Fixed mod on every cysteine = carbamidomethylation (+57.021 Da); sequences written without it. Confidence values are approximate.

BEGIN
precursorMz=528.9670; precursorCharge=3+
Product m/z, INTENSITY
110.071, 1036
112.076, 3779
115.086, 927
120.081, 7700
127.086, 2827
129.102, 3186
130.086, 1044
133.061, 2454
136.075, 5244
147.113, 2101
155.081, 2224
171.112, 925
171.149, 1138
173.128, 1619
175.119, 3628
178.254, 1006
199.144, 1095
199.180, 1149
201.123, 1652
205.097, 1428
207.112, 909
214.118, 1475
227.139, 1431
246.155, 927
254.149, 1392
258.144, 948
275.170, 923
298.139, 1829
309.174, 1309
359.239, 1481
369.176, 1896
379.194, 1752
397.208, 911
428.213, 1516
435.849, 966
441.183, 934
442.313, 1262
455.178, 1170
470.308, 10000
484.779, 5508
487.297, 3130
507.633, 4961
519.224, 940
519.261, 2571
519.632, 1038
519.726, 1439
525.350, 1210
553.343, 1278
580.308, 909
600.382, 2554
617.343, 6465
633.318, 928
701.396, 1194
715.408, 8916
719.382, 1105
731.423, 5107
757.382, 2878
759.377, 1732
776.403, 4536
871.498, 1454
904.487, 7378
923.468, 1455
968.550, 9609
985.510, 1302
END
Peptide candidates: {"RVTIM(+15.99)PK(+27.99)DIQLAR": "fairly confident, 90%"}
Share of listed intensity explained: 49%; Bond coverage: 9 of 12; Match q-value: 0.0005
Peak labels: 175.12 y1, 246.16 y2, 359.24 y3, 487.30 y4, 600.38 y5, 715.41 y6, 871.50 y7, 968.55 y8, 484.78 y8 2+, 470.31 b4, 617.34 b5, 309.17 b5 2+, 985.51 b8, 120.08 b2-NH3 2+, 553.34 b5-CH4SO, 442.31 a4, 507.63 parent-CH4SO 3+, 173.13 int VT-CO, 201.12 int VT, 254.15 int PK(+27.99), 369.18 int PK(+27.99)D

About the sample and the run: Sample source (organism): Homo sapiens. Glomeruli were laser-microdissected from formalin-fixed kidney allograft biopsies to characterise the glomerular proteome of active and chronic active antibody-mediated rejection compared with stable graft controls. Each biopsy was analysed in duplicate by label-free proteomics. The protein sample was treated with trypsin for digestion. Instrument for these spectra: Orbitrap Fusion Lumos.